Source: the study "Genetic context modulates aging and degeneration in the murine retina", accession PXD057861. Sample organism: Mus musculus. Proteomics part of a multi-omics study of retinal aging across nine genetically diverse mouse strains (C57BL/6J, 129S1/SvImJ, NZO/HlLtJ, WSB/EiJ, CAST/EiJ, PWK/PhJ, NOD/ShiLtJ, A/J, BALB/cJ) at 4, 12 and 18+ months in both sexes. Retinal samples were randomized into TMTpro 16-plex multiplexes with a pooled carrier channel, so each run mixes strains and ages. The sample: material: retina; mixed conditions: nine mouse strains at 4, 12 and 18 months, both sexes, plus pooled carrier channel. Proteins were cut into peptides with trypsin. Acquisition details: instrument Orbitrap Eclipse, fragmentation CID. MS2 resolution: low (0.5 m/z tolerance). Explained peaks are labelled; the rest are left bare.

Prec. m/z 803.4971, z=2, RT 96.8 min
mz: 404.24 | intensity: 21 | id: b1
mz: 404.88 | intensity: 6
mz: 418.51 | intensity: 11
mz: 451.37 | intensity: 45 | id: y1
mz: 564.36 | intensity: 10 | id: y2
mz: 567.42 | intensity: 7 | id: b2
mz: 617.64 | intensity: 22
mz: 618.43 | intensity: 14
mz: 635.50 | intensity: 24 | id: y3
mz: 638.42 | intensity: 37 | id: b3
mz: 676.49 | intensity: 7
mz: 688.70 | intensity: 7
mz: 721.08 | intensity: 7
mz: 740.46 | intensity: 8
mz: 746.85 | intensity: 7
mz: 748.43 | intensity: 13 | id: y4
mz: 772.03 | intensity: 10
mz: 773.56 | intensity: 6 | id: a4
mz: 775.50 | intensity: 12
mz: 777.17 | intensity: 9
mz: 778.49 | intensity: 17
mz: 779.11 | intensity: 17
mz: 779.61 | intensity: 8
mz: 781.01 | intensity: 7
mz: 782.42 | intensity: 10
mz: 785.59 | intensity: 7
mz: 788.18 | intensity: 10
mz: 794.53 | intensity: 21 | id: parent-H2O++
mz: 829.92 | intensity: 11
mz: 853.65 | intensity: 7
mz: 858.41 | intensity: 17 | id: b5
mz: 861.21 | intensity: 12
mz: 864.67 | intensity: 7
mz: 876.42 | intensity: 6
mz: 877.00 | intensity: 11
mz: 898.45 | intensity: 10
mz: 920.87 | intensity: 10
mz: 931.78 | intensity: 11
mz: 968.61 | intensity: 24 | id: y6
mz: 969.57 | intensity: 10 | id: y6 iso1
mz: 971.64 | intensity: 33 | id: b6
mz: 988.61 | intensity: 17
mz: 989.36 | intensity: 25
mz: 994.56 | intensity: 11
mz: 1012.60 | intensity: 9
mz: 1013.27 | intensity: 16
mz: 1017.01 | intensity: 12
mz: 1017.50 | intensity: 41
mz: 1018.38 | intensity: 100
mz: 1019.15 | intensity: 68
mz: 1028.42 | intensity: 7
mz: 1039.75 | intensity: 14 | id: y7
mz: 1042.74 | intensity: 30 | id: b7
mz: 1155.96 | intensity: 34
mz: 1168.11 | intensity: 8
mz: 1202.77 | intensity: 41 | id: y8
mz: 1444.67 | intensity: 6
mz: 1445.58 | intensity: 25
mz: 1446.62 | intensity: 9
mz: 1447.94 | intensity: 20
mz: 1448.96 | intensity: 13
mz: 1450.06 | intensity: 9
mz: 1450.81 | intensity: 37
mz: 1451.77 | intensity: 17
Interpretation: (+304.21)-VYAYGLALK(+304.21) (almost certain)
PTMs: a TMTpro tag on the N-terminus and a TMTpro tag on K9
Elemental formula: C65[13C]14H126N12[15N]4O18
Precursor mass error: +0.6 ppm
Matched intensity: 32%
Bond coverage: 7 of 8
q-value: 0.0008